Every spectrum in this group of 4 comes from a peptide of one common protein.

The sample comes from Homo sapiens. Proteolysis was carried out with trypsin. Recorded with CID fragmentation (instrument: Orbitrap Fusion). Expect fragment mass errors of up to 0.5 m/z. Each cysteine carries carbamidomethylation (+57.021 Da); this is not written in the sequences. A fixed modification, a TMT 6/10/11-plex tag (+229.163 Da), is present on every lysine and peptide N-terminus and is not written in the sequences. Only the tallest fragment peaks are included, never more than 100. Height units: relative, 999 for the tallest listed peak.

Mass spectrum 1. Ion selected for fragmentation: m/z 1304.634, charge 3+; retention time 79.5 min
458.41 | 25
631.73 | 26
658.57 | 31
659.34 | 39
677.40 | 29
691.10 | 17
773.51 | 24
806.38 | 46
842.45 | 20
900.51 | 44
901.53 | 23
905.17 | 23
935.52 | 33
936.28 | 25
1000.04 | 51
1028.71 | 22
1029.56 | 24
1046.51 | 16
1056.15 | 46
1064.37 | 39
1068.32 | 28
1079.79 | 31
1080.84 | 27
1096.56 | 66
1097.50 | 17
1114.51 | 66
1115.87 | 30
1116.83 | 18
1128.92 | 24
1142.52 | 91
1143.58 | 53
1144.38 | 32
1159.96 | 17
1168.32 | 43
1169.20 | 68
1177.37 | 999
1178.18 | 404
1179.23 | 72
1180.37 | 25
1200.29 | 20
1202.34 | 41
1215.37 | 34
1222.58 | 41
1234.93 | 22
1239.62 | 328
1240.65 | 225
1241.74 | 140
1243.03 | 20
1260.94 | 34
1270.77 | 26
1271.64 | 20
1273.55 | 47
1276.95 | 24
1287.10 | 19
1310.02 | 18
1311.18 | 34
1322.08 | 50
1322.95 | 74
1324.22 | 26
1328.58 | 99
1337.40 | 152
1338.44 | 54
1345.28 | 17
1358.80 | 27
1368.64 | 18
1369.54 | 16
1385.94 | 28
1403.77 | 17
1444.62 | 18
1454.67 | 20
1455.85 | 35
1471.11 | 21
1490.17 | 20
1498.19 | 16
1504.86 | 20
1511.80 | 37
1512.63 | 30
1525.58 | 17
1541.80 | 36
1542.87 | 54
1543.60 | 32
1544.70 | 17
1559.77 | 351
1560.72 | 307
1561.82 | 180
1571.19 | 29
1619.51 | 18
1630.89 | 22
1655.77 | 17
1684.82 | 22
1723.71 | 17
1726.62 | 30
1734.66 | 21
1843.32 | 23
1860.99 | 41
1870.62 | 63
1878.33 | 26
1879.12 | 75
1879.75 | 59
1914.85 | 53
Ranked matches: {"EVAENQQNQSSDPEEEKGSQPPPAAESQSSLR": "99%"}
Annotated peaks: y6 at 677.40, y7 at 806.38, y12 at 1239.62, y14 at 1454.67, y15 at 1511.80, y20++ at 1177.37, b2 at 458.41, b6 at 900.51, b12 at 1559.77, b15 at 1914.85, b20++ at 1337.40, y6-H2O at 659.34, y12-NH3 at 1222.58, b8 or y11 at 1142.52, b20-NH3++ or b20-H2O++ at 1328.58, b6 M+1 at 901.53, y12 M+1 at 1240.65, y15 M+1 at 1512.63, b12 M+1 at 1560.72

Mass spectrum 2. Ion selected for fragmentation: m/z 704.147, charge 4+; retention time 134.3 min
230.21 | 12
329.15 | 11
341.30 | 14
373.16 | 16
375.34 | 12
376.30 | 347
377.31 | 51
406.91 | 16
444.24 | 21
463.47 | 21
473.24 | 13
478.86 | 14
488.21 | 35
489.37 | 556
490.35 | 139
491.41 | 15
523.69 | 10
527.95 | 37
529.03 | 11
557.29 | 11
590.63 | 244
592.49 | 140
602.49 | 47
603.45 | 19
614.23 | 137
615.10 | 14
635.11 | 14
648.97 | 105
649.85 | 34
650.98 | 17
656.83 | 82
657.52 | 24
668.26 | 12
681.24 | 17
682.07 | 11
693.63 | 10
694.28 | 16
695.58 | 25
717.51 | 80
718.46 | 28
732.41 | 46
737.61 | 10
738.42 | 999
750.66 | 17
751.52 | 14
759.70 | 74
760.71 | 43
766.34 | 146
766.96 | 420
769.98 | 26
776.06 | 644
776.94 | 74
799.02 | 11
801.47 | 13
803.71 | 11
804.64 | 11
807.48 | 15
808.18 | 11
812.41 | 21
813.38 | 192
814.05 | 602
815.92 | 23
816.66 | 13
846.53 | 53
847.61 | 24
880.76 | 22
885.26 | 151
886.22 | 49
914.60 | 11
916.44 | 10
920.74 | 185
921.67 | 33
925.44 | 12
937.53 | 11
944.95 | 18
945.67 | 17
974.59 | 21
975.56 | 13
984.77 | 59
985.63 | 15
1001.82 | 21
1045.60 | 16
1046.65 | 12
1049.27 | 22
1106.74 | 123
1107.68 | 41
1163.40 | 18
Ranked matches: {"HSNLMLEELDKAQEDILK": "99%"}
Annotated peaks: y1 at 376.30, y2 at 489.37, y3 at 602.49, y4 at 717.51, y5 at 846.53, y6 at 974.59, y9++ at 759.70, y10++ at 815.92, y11++ at 880.76, y13++ at 1001.82, b5 at 812.41, b6++ at 463.47, b7++ at 527.95, b8++ at 592.49, b9++ at 648.97, b11++ at 885.26, b11+++ at 590.63, b12++ at 920.74, b12+++ at 614.23, b13++ at 984.77, b13+++ at 656.83, b14++ at 1049.27, b15++ at 1106.74, b15+++ at 738.42, b16+++ at 776.06, b17+++ at 813.38, y1 M+1 at 377.31, y2 M+1 at 490.35, y3 M+1 at 603.45, y4 M+1 at 718.46, y5 M+1 at 847.61, y6 M+1 at 975.56

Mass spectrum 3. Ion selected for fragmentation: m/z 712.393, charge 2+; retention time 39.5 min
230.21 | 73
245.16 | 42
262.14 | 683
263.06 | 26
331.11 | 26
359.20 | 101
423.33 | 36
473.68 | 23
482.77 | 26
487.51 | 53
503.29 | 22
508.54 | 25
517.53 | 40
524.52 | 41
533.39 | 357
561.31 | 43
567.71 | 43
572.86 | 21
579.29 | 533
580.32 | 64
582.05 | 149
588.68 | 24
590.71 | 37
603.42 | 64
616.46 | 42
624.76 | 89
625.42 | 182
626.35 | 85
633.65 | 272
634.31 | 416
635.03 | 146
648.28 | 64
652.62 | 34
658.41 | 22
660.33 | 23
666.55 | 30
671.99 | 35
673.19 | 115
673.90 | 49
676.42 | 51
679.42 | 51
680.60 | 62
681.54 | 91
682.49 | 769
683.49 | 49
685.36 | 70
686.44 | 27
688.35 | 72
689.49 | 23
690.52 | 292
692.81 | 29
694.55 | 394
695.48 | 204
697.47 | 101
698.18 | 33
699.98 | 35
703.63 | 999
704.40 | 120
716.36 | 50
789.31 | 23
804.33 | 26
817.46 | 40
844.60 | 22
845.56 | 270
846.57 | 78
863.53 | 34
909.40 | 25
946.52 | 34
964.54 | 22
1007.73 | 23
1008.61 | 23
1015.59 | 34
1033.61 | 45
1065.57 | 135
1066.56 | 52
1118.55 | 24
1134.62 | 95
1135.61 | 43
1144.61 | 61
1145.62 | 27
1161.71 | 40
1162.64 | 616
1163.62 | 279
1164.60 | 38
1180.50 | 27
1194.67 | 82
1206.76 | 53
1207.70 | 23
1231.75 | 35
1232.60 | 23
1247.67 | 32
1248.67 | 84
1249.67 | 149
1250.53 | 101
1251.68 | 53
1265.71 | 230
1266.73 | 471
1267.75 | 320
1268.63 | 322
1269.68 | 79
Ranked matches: {"EKETSESR": "98%"}
Annotated peaks: y2 at 262.14, y5 at 579.29, y7 at 1065.57, y7++ at 533.39, b1 at 359.20, b3 at 845.56, b4 at 946.52, b5 at 1033.61, b6 at 1162.64, b6++ at 582.05, b7 at 1249.67, b7++ at 625.42, y2-NH3 at 245.16, y5-H2O at 561.31, b5-H2O at 1015.59, b6-H2O at 1144.61, b7-H2O at 1231.75, a3 at 817.46, a6 at 1134.62, parent-H2O++ at 703.63, y5 M+1 at 580.32, b3 M+1 at 846.57, y7 M+1 at 1066.56, b6 M+1 at 1163.62, b7 M+1 at 1250.53

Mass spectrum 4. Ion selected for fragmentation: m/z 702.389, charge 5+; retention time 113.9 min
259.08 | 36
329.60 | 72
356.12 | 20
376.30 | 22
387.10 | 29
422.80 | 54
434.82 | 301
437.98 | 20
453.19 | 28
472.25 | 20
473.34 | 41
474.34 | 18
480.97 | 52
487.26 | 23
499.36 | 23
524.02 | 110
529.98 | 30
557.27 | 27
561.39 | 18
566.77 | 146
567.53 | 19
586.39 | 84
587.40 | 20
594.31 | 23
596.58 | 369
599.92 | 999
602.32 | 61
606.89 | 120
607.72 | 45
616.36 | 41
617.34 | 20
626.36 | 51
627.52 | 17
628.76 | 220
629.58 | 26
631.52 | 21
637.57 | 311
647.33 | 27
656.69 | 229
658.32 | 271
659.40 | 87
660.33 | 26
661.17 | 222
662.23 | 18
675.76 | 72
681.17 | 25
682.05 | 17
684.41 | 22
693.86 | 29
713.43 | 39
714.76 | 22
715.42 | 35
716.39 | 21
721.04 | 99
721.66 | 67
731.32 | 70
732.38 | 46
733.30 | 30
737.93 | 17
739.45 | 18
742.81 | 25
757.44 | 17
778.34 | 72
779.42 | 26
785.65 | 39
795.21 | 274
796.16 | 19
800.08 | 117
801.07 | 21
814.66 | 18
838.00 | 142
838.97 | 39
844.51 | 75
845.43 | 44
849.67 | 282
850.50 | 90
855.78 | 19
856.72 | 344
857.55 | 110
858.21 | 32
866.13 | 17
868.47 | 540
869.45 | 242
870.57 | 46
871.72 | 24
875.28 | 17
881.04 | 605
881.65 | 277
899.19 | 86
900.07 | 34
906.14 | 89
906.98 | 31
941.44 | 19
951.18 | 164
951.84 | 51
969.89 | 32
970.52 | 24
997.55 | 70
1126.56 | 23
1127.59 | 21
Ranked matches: {"KEPTQAVVEEQVLDKEEPLPEEQR": "99%"}
Annotated peaks: y5 at 658.32, y7 at 868.47, y7++ at 434.82, y8 at 997.55, y9 at 1126.56, y11++ at 800.08, y12++ at 856.72, y13++ at 906.14, b7++ at 606.89, b8++ at 656.69, b9++ at 721.04, b11++ at 849.67, b12++ at 899.19, b16+++ at 838.00, b17+++ at 881.04, b19+++ at 951.18, y5 M+1 at 659.40, y7 M+1 at 869.45

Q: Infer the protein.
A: Band 4.1-like protein 2 (EPB41L2, O43491).

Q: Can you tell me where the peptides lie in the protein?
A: EVAENQQNQSSDPEEEKGSQPPPAAESQSSLR (29-60), EKETSESR (65-72), KEPTQAVVEEQVLDKEEPLPEEQR (100-123), HSNLMLEELDKAQEDILK (626-643).

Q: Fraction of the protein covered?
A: The sequence coverage is 82 of 1005 residues, equal to 8%.